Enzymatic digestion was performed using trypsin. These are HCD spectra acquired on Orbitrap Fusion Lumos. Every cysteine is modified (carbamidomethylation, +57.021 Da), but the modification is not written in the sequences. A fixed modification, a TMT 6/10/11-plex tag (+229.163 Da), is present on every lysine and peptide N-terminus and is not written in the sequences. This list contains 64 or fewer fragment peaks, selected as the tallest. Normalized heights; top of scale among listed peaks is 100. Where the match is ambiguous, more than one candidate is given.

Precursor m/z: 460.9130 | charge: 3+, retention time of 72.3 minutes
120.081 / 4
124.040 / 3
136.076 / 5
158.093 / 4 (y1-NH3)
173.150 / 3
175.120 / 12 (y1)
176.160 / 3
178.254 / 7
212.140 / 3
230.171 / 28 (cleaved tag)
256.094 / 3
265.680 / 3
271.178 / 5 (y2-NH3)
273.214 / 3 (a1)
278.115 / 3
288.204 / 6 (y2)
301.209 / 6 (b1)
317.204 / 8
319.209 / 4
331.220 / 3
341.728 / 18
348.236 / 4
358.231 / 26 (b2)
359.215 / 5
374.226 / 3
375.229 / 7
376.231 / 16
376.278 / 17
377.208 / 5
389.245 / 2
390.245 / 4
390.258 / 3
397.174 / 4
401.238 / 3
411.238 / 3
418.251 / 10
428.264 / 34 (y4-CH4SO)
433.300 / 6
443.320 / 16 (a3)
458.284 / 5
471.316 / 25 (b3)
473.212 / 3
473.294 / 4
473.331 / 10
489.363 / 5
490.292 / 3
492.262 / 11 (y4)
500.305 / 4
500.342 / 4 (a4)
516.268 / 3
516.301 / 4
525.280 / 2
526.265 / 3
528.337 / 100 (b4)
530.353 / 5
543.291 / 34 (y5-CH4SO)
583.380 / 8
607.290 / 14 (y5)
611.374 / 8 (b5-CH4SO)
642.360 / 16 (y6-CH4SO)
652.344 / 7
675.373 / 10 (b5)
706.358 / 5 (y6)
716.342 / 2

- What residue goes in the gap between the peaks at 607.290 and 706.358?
  Here the gap is 99.068, a match for valine (V) with its residue mass of 99.068.

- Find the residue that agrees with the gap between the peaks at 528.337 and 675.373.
  Measured gap 147.036 versus residue mass 147.035: a match to methionine (M) with oxidation.

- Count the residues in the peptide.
  11 residues long.

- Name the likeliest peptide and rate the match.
  1. AGLGM(ox)VDGM(ox)LR (0.99)

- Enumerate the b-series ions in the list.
  b1, b2, b3, b4 and b5.

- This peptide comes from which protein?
  Uracil phosphoribosyltransferase (upp, B8FZ68), residues 80 to 90.